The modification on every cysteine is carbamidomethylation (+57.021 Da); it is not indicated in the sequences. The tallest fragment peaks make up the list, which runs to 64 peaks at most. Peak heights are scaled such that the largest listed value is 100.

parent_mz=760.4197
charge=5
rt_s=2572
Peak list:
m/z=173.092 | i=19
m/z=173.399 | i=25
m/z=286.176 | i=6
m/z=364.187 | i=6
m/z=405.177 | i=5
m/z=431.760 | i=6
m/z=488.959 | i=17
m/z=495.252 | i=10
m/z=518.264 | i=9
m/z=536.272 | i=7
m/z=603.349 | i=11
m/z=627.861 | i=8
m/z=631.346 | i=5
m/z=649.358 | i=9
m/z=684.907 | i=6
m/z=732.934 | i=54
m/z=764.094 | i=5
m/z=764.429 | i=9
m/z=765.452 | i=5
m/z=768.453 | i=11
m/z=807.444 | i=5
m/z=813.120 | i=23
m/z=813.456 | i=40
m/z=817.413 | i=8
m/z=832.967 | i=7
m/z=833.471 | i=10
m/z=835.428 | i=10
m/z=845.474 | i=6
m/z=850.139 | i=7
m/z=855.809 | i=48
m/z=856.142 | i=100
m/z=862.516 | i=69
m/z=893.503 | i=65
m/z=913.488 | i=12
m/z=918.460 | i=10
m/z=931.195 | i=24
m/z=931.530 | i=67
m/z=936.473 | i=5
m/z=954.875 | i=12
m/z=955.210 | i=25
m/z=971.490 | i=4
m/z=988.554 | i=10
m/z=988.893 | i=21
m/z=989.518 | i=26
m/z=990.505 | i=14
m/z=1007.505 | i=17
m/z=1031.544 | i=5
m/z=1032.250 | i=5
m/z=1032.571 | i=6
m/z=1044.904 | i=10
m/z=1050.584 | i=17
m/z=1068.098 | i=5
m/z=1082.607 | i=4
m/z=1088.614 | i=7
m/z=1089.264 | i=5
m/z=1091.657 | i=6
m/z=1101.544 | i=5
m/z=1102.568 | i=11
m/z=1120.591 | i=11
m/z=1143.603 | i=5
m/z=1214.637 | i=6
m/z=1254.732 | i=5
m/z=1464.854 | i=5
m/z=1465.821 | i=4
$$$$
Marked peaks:
m/z 856.142: y22+++ iso1
m/z 862.516: y8+
m/z 931.530: y24+++ iso1
m/z 893.503: y23+++
m/z 732.934: y13++
m/z 855.809: y22+++
m/z 813.456: y21+++ iso1
m/z 955.210: y25+++ iso1
m/z 931.195: y24+++
m/z 813.120: y21+++
m/z 988.893: y26+++ iso1
m/z 173.092: b2+
m/z 488.959: y13+++
m/z 1050.584: y28+++
m/z 1007.505: b10+
m/z 954.875: y25+++
m/z 1120.591: b11+
m/z 768.453: y14++
m/z 603.349: internal PLYTK
m/z 1102.568: b11-H2O+
m/z 918.460: b9-H2O+
m/z 835.428: b8+
m/z 988.554: y26+++
m/z 518.264: b5-H2O+
m/z 764.429: y20+++ iso1
m/z 649.358: b6+
m/z 817.413: b8-H2O+
m/z 627.861: y11++
m/z 536.272: b5+
m/z 286.176: b3+
m/z 431.760: y8++
m/z 364.187: internal LSY
m/z 1091.657: y10+
m/z 936.473: b9+
m/z 1254.732: y11+
m/z 1464.854: y13+
m/z 764.094: y20+++
m/z 631.346: b6-H2O+
Assignment: TALSYIGQ(deam)TAILQFRPVLCQ(deam)APLYTKPPASLHLK
Chance of being right: 0.70
Alternatives: TALSYIGQ(deam)TAILQ(deam)FRPVLCQAPLYTKPPASLHLK (0.20)
The doubt is over which residue is modified.
Source protein: Protein translocase subunit SecD (secD, A0A0D8FXC6)
Organism: Ferrimicrobium acidiphilum
Measured neutral mass: 3797.062 Da

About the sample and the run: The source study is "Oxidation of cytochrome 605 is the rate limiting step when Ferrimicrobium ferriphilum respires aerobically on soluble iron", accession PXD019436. The biological material was derived from Ferrimicrobium acidiphilum DSM 19497. Sample conditions: run type: fraction series; strain: DSM 19497; material: cells; fraction: basic reverse phase fraction 07. Protein digestion was performed with trypsin. Acquired on Orbitrap Fusion with HCD.